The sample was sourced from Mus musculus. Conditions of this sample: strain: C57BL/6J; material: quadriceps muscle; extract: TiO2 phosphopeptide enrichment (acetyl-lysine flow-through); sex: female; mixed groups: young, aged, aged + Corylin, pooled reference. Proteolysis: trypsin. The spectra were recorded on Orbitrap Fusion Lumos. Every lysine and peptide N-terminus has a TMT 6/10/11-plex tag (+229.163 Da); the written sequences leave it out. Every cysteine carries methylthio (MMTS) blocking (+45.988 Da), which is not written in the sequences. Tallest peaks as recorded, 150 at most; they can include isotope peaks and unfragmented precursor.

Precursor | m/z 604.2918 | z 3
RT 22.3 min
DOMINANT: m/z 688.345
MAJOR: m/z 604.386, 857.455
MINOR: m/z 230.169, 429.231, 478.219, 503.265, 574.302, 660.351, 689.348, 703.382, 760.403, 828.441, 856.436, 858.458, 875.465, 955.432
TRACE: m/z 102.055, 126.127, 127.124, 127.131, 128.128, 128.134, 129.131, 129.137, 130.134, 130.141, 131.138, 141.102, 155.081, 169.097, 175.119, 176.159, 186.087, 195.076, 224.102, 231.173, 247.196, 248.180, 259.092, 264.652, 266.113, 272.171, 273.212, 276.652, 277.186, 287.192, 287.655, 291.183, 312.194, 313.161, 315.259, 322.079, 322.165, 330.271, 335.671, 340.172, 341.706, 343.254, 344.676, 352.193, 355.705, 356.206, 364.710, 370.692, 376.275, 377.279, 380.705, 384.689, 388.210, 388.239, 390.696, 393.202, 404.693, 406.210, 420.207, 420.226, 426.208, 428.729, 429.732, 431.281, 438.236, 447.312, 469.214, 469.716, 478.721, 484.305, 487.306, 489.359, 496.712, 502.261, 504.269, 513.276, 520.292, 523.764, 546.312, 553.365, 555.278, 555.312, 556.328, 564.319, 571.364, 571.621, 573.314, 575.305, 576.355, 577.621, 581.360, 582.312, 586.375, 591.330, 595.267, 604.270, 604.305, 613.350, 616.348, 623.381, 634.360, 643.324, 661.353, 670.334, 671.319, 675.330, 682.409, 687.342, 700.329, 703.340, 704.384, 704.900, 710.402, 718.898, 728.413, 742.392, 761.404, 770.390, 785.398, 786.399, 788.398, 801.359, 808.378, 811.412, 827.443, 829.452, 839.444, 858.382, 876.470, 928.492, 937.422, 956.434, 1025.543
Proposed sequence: GTDANPAPGS[Phospho]KEE
Reliability: confident
Also possible: none in contention
Modified residues: phosphorylation on S10
Elemental formula: C67[13C]8H122N17[15N]2O30P
Neutral mass: 1809.854 Da
Stretches of unproven order: K11-E13
Ions assigned:
102.06  immonium E
126.13  tag reporter
127.12  tag reporter
127.13  tag reporter
128.13  tag reporter
128.13  tag reporter
129.13  tag reporter
129.14  tag reporter
130.13  tag reporter
130.14  tag reporter
131.14  tag reporter
141.10  internal-PA-CO
155.08  internal-PG
169.10  internal-PA
186.09  internal-AN
230.17  cleaved tag
231.17  cleaved tag M+1
259.09  y2-H2O+
287.19  b1+
322.08  internal-PGS[Phospho]
352.19  y4-H3PO4++
380.71  y5-H3PO4++
388.24  b2+
429.23  y6-H3PO4++
429.73  y6-H3PO4++ M+1
469.21  y6-H2O++
469.72  y6-H2O++ M+1
478.22  y6++
478.72  y6++ M+1
487.31  internal-KE
503.27  b3+
504.27  b3+ M+1
513.28  y8-H3PO4++
546.31  a4+
574.30  b4+
575.31  b4+ M+1
616.35  y3-H2O+
634.36  y3+
660.35  a5+
661.35  a5+ M+1
670.33  b5-H2O+
671.32  b5-NH3+
688.35  b5+
689.35  b5+ M+1
703.38  y4-H3PO4+
704.38  y4-H3PO4+ M+1
718.90  b11-H3PO4++
760.40  y5-H3PO4+
761.40  y5-H3PO4+ M+1
785.40  b6+
786.40  b6+ M+1
801.36  y4+
808.38  internal-PGS[Phospho]KE
828.44  a7+
856.44  b7+
857.46  y6-H3PO4+
858.38  y5+
858.46  y6-H3PO4+ M+1
928.49  y7-H3PO4+
937.42  y6-H2O+
955.43  y6+
956.43  y6+ M+1
1025.54  y8-H3PO4+